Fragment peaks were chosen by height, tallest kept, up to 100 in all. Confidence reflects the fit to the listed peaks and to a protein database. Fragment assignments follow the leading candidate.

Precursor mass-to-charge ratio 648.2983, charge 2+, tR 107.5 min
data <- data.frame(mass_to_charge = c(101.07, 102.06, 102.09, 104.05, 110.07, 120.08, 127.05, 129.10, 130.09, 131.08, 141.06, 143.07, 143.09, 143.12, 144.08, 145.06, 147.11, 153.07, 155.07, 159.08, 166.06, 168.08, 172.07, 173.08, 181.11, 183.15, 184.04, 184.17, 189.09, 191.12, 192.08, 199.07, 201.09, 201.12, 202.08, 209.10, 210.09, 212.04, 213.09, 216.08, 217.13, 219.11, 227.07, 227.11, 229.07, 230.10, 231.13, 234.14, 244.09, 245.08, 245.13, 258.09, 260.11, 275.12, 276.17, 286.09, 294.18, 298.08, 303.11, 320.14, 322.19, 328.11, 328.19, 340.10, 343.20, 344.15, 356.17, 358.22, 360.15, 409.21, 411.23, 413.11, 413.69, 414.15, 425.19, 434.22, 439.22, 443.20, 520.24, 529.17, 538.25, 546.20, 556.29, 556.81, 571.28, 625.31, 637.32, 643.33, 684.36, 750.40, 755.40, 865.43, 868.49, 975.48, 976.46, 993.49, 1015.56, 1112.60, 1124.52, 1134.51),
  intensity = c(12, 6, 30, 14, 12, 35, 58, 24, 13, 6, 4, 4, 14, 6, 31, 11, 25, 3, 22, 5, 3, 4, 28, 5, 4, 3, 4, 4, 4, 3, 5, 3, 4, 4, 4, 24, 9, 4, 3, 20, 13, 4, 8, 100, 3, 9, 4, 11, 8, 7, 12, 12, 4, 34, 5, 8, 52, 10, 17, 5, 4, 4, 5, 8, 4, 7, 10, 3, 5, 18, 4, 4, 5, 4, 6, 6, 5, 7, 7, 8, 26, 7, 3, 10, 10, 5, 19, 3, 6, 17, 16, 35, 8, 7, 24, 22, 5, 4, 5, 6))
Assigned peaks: y2 = 294.18 | imm(F) = 120.08 | y7 = 865.43 | a2 = 275.12 | a1 = 144.08 | b1 = 172.07 | y4 = 538.25 | y1 = 147.11 | y8-17 = 976.46 | y1-18 = 129.10 | y8 = 993.49 | y5 = 637.32 | y3 = 409.21 | y6 = 750.40 | b2 = 303.11 | imm(M) = 104.05 | y1-17 = 130.09 | imm(Q) = 101.07 | b4-17 = 529.17 | b2-17 = 286.09 | b4 = 546.20 | y4-18 = 520.24 | VED internal = 344.15 | y8-18 = 975.48 | imm(E) = 102.06 | DLV internal = 328.19 | y2-18 = 276.17 | y9 = 1124.52 | b3-17 = 414.15
First choice: (cam)-NMQDLVEDFK
Conf.: likely

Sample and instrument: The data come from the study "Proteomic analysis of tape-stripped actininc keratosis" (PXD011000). This sample is of Homo sapiens origin. Conditions of this sample: material: skin stratum corneum (tape strip); clinical group: normal skin. Enzymatic digestion was performed using trypsin. Which instrument and fragmentation? Q Exactive and HCD.